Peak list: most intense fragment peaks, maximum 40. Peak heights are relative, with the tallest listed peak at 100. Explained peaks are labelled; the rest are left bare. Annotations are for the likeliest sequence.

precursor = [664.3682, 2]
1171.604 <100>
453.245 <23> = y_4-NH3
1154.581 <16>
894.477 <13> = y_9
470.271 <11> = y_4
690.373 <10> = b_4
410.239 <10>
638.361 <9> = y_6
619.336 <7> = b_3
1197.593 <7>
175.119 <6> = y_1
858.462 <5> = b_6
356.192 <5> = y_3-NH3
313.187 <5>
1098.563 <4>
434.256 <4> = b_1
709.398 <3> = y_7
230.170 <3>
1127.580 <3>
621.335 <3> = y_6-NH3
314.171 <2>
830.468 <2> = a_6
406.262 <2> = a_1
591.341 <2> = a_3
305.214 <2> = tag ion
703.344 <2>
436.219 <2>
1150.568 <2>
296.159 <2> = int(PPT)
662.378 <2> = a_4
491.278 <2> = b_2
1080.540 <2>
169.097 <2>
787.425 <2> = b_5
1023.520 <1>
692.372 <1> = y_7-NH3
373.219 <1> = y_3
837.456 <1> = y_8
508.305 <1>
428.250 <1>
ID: [+304.2071]-EGQAPAPPTR, confident, 99%
Elemental formula: C51[13C]7H95N15[15N]2O18
Intensity explained: 42%
Bond coverage: 8 of 9
Protein: Scinderin (Scin, Q60604)
Location: 502-511
Species: Mus musculus
Precursor neutral mass: 1326.722 Da
Residues whose order the peaks leave open: P8-T9

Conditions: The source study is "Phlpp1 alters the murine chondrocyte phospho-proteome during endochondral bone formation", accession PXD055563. Taxon: Mus musculus. Peptides were generated by digestion with trypsin. Acquired on Orbitrap Fusion Lumos.